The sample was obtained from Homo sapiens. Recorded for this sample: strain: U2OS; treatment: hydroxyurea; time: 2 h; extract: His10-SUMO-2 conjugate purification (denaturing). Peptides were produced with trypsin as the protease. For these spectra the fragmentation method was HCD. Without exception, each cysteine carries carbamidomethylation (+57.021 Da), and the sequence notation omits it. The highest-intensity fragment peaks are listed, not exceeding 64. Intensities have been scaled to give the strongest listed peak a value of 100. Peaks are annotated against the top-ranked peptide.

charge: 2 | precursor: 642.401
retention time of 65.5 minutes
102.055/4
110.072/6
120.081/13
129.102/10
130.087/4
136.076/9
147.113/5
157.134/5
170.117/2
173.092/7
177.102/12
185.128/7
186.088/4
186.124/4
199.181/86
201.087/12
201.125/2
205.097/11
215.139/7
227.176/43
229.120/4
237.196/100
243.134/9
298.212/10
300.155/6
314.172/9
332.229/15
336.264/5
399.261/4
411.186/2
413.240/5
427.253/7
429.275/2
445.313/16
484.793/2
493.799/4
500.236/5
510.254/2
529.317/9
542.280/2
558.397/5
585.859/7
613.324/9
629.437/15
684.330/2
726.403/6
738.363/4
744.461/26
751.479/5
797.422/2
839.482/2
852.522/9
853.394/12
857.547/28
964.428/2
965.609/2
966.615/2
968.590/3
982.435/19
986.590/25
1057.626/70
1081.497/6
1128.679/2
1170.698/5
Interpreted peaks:
* 102.055 = imm E
* 129.102 = y1-H2O
* 130.087 = y1-NH3
* 147.113 = y1
* 157.134 = internal LA-CO
* 173.092 = internal AE-CO
* 185.128 = internal LA
* 186.124 = internal GK
* 199.181 = a2
* 201.087 = internal AE
* 201.125 = internal LD-CO
* 215.139 = internal EL-CO
* 227.176 = b2
* 229.120 = internal LD
* 243.134 = internal EL
* 298.212 = b3
* 300.155 = internal LDA
* 314.172 = internal LAE
* 332.229 = y3
* 399.261 = a4
* 413.240 = internal LDAI
* 427.253 = b4
* 429.275 = y8 2+
* 445.313 = y4
* 484.793 = y9-H2O 2+
* 493.799 = y9 2+
* 529.317 = y10 2+
* 558.397 = y5
* 585.859 = y11 2+
* 629.437 = y6
* 726.403 = b7
* 744.461 = y7
* 839.482 = b8
* 857.547 = y8
* 986.590 = y9
* 1057.626 = y10
* 1170.698 = y11
Best hit: LLAELDAIIGKK (high)
PTMs: none
Intensity explained: 66%
Backbone bonds with an ion: 10 of 11
From protein: MORC family CW-type zinc finger protein 3 (MORC3, Q14149)
Residues: 181-192
Precursor neutral mass: 1282.787 Da
Likely interfering peptide: GFVEDLDESFK (2+), giving b2 205.097, y4 510.254, y6 738.363, y7 853.394, y8 982.435